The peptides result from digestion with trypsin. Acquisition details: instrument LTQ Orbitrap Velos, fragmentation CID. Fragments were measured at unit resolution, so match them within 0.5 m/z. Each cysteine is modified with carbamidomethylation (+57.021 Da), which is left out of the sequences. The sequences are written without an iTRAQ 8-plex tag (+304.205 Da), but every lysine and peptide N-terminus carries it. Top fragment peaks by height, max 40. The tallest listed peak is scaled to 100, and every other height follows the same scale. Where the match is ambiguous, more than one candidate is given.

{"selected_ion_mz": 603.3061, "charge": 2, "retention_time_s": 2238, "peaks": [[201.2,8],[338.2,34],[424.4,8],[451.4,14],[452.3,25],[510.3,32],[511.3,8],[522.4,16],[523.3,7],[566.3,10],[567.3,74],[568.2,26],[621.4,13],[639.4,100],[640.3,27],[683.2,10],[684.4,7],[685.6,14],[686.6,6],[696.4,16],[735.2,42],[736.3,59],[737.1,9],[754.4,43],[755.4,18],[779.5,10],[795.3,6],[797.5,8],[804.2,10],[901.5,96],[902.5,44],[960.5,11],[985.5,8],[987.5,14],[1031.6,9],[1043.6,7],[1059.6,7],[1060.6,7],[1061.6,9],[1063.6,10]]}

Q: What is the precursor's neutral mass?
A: Multiplying (m/z − 1.00728) by 2 gives a neutral mass of 1204.598 Da.

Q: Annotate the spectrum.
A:
| m/z | ion |
|---|---|
| 510.3 | y4 |
| 639.4 | y5 +E |
| 754.4 | y6 +D |
| 452.3 | b1 +F |
| 567.3 | b2 +D |
| 696.4 | b3 +E |
| 797.5 | b4 +T |
| 960.5 | b5 +Y |
| 1031.6 | b6 +A |
| 621.4 | y5-H2O |
| 779.5 | b4-H2O |
| 424.4 | a1 |
| 511.3 | y4 isotope |
| 568.2 | b2 isotope |
| 640.3 | y5 isotope |
| 755.4 | y6 isotope |

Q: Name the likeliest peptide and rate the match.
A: FDETYAR (near certain)

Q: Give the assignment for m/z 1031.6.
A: Peak at m/z 1031.6, assigned b6: the first 6 residues (FDETYA), charge 1+.

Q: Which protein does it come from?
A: Ectonucleoside triphosphate diphosphohydrolase 3 (Entpd3, A0A0G2K5S7, Rattus norvegicus), residues 417 to 423.